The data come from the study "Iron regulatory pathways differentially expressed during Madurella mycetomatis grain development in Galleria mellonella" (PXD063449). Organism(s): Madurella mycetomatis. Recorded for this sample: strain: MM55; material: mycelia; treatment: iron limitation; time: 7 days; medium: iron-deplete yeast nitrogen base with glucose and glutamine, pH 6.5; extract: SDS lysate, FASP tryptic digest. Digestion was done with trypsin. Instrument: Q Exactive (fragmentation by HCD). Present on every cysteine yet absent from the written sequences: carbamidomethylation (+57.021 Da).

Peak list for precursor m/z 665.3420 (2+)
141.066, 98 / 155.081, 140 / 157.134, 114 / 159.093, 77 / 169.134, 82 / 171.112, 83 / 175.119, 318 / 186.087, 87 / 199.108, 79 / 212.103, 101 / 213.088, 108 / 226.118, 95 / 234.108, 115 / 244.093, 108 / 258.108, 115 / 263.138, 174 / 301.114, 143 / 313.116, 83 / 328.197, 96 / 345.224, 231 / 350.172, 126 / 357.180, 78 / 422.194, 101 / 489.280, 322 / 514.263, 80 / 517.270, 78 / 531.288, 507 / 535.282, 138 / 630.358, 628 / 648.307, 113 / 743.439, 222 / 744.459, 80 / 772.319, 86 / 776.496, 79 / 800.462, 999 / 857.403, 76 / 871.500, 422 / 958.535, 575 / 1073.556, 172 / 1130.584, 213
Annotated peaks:
- y1 +R, 175.119
- y3 +AV, 345.224
- y5 +GE, 531.288
- y6 +V, 630.358
- y7 +L, 743.439
- y8 +G, 800.462
- y9 +A, 871.500
- y10 +S, 958.535
- y11 +D, 1073.556
- y12 +G, 1130.584
- y3-NH3, 328.197
- y5-NH3, 514.263
- internal GL, 171.112
- internal GAG, 186.087
- internal AGD, 244.093
- internal GEA, 258.108
- internal GAGD, 301.114
- internal VGEA, 357.180
Rank 1: AGAGDSAGLVGEAVR (confidence 99%)
Formula: C54H92N18O21 | Theoretical neutral mass: 1328.6684 Da | Precursor error: +0.8 ppm | Explained intensity: 67% | Cleavages seen: 10 of 14 | Protein: Uncharacterized protein (MMYC01_208913, A0A175VSH3) | Location: 195-209 | Precursor neutral mass: 1328.669 Da